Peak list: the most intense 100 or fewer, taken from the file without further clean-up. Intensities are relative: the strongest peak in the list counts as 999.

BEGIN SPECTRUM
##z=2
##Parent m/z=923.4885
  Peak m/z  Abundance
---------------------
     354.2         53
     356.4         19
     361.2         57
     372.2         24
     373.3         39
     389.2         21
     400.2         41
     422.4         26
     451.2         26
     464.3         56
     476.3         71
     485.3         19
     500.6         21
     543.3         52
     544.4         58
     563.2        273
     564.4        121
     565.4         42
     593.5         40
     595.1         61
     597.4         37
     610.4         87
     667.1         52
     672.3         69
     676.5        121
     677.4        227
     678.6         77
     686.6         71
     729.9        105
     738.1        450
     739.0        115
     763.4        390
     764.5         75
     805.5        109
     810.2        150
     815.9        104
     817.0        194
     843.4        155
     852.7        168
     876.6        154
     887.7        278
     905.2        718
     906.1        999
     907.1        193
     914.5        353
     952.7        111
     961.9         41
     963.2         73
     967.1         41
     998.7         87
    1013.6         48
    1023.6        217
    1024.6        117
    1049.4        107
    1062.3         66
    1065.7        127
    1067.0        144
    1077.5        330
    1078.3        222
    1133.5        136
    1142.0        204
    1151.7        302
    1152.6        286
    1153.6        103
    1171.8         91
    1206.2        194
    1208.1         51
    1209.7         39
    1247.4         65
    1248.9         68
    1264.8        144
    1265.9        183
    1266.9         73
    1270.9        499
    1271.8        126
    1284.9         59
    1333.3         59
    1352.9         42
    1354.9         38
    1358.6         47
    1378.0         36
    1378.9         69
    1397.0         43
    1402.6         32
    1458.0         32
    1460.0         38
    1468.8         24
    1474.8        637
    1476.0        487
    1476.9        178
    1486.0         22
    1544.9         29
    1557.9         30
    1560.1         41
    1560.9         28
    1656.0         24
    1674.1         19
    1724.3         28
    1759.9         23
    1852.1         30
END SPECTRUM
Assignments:
354.2	b5-H2O
361.2	y3
372.2	b5
451.2	b6-H2O
476.3	y4
563.2	y5
676.5	y6
677.4	b8-H2O
678.6	b8-H2O M+1
738.1	y13++
763.4	y7
764.5	y7 M+1
805.5	b9-H2O
817.0	y15++
852.7	y16++
876.6	y8
914.5	precursor-H2O++
952.7	b10-H2O
1023.6	y9
1024.6	y9 M+1
1065.7	b11-H2O
1133.5	y10-H2O
1151.7	y10
1264.8	y11
1265.9	b13-H2O
1352.9	b14-H2O
1468.8	b15-NH3
1474.8	y13
1476.0	y13 M+1
1486.0	b15
1557.9	y14-H2O
Suggested sequence: AAAGTPLIQFLSLSDGER
Conf.: 99%
Elemental formula: C81H132N22O27
Precursor mass error: -0.4 ppm
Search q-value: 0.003
Neutral mass: 1844.962 Da

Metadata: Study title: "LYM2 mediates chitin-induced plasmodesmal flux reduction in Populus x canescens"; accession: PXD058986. Sample from Populus tremula x Populus alba. The sample: strain: INRA 717-1B4; material: leaf; extract: chitin bead affinity pull-down, SDS-PAGE gel slice in-gel tryptic digest. The proteins had been digested by trypsin. Instrument: LTQ Orbitrap Velos. Fragment m/z values are accurate only to about 0.5.